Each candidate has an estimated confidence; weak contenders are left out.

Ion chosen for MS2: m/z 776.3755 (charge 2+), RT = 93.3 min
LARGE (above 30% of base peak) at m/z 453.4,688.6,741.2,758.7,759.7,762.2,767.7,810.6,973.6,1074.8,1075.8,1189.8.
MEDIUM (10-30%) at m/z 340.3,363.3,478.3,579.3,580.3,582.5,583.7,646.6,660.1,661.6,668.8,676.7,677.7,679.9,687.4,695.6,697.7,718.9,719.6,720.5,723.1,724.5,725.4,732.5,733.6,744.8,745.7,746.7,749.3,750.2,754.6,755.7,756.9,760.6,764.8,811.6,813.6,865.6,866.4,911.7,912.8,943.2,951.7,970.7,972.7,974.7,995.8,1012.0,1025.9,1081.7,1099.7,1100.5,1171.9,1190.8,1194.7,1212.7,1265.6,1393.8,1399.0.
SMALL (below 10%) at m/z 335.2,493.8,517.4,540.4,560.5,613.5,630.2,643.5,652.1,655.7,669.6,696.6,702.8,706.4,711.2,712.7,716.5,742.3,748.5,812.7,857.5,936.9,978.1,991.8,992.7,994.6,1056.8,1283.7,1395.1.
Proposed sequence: SAGFDTYDLELANK(+8.01), probability 0.99
PTMs: a heavy SILAC label on K14
Chemical formula: C62[13C]6H102N14[15N]2O25
Taxon: Staphylococcus aureus
Precursor neutral mass: 1550.736 Da
Peak assignments:
340.3,y3
363.3,b4
453.4,y4
478.3,b5
579.3,b6
582.5,y5
583.7,y5 13C
695.6,y6
696.6,y6 13C
697.7,y12++
724.5,b7-H2O
725.4,b7-H2O 13C
767.7,precursor-H2O++
810.6,y7
811.6,y7 13C
857.5,b8
973.6,y8
974.7,y8 13C
1074.8,y9
1075.8,y9 13C
1099.7,b10
1189.8,y10
1190.8,y10 13C
1194.7,b11-H2O
1212.7,b11
1283.7,b12
1393.8,y12

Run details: Organism(s): Staphylococcus aureus subsp. aureus str. Newman. The proteins underwent trypsin digestion. Fragmentation = CID. Fragment m/z values are accurate only to about 0.5.